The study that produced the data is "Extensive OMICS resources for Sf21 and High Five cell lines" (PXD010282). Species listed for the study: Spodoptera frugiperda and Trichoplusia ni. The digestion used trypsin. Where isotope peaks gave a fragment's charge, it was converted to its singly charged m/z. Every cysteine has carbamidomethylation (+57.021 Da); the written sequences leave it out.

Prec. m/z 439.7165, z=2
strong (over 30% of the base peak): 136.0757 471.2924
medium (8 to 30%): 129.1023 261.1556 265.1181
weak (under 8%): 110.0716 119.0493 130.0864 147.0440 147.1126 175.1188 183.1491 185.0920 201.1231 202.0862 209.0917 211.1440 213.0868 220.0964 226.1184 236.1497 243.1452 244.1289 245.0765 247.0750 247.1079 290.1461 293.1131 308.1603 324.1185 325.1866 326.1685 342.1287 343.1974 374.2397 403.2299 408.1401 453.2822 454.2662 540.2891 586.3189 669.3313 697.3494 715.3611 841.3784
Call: YEDPLNK (99%)
PTMs: none | Formula: C39H59N9O14 | Calculated monoisotopic mass: 877.4181 Da | Share of listed intensity explained: 84% | Bond coverage: 6 of 6 | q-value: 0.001 | Precursor neutral mass: 877.418 Da
Explained peaks:
mz,ion
129.1023,y1-H2O
130.0864,y1-NH3
136.0757,Imm-Y
147.1126,y1
183.1491,internal-PL-CO
185.0920,internal-DP-CO
211.1440,internal-PL
213.0868,internal-DP
236.1497,y4(2+)
243.1452,y2-H2O
244.1289,y2-NH3
245.0765,internal-ED
261.1556,y2
265.1181,a2
293.1131,b2
324.1185,internal-EDP-H2O
325.1866,internal-PLN
326.1685,internal-DPL
342.1287,internal-EDP
374.2397,y3
408.1401,b3
453.2822,y4-H2O
454.2662,y4-NH3
471.2924,y4
586.3189,y5
697.3494,y6-H2O
715.3611,y6